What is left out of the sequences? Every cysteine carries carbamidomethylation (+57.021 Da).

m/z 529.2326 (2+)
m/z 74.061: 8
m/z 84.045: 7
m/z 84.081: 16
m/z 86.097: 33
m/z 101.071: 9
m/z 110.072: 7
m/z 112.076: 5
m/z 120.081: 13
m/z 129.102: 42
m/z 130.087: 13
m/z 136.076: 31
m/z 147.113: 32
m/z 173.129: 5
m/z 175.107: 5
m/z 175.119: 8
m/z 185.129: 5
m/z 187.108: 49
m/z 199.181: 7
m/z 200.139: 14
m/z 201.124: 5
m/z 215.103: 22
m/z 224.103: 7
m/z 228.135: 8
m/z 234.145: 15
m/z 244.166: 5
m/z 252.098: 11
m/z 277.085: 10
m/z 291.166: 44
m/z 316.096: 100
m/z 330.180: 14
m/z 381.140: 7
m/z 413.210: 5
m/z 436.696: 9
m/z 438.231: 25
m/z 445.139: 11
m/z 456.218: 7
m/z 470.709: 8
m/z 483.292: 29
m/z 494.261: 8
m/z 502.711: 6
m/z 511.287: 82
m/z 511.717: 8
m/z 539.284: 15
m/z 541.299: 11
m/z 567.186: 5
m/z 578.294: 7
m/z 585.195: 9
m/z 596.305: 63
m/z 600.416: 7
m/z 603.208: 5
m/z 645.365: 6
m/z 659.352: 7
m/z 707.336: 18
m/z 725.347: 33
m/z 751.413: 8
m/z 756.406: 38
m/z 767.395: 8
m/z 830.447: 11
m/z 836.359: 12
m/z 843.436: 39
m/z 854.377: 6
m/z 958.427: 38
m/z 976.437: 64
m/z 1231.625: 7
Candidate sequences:
  QGM[Oxidation]EGTFGSK [almost certain]
Mods: oxidation on M3
Formula: C43H68N12O17S
Error: -3.7 ppm
Neutral mass: 1056.451 Da
Marked peaks:
| m/z | ion |
|---|---|
| 316.096 | b3-NH3 |
| 596.305 | y6 |
| 291.166 | y3 |
| 129.102 | y1-H2O |
| 725.347 | y7 |
| 147.113 | y1 |
| 438.231 | y4 |
| 707.336 | y7-H2O |
| 84.081 | immonium K-NH3 |
| 234.145 | y2 |
| 539.284 | y5 |
| 130.087 | y1-NH3 |
| 120.081 | immonium F |
| 445.139 | b4-NH3 |
| 436.696 | y8 2+ |
| 101.071 | a1 |
| 74.061 | immonium T |
| 84.045 | immonium E-H2O |
| 578.294 | y6-H2O |
| 854.377 | y8-H2O |
| 603.208 | b6-NH3 |

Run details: Sample species: Arabidopsis thaliana. Recorded for this sample: strain: Col-0; material: root; treatment: biotin 150 µM, 1 h; extract: streptavidin pull-down of biotinylated proteins. Digest: trypsin. These spectra were measured on Q Exactive HF. Fragments with a clear isotope pattern were recalculated as singly charged ions.